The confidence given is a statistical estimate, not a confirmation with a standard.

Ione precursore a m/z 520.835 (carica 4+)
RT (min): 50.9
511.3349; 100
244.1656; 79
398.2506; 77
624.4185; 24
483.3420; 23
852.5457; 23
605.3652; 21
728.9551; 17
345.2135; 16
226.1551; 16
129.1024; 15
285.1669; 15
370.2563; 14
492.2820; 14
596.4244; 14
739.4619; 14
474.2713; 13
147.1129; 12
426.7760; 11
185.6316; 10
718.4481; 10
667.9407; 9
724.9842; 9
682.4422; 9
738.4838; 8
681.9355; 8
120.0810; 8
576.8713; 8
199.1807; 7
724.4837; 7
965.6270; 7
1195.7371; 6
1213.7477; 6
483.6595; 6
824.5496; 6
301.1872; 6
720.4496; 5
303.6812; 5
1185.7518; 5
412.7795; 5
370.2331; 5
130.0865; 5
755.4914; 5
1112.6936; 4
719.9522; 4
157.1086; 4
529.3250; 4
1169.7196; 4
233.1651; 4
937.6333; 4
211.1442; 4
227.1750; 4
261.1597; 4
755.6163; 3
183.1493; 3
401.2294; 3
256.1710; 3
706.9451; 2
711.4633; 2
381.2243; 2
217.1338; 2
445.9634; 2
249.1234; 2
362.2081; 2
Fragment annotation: {"y(1) +K": 147.1129, "y(2) +P": 244.1656, "y(3) +T": 345.2135, "y(4) +F": 492.2820, "y(5) +I": 605.3652, "y(6) +I": 718.4481, "y(12)++": 728.9551, "b(2) +RQ": 285.1669, "b(3) +I": 398.2506, "b(4) +L": 511.3349, "b(4)++": 256.1710, "b(5) +L": 624.4185, "b(9)++": 576.8713, "b(11)++ +PL": 681.9355, "b(12)++ +I": 738.4838, "y(1)-H2O": 129.1024, "y(1)-NH3": 130.0865, "y(2)-H2O": 226.1551, "y(4)-H2O": 474.2713, "y(12)-H2O++": 719.9522, "b(3)-NH3": 381.2243, "a(3)": 370.2563, "a(4)": 483.3420, "a(5)": 596.4244, "LP-CO internal": 183.1493, "IL-CO internal": 199.1807, "LP internal": 211.1442, "IL internal": 227.1750, "IF-CO internal": 233.1651, "FT internal": 249.1234, "IF internal": 261.1597, "IFT internal": 362.2081, "PFR internal": 401.2294, "PFRK internal": 529.3250, "PFRKPL internal": 739.4619, "imm F": 120.0810, "b(11)++ isotope": 682.4422, "y(12)-H2O++ isotope": 720.4496}
Interpretation: RQILLPFRKPLIIFTPK
Probability correct: 99%
Competing matches: none close
Modified residues: none
Share of listed intensity explained: 79%
Bonds covered: 11 of 16
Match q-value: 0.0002
Observed mass: 2079.311 Da
Residues whose order the peaks leave open: R1-Q2, P6-K9, P10-L11

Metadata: Experimental condition: material: SDS-PAGE gel band of immunoprecipitate; treatment: immunoprecipitation with monoclonal antibody; extract: antibody pull-down, in-gel digest. The protein sample was treated with trypsin for digestion. Fragmentation: HCD.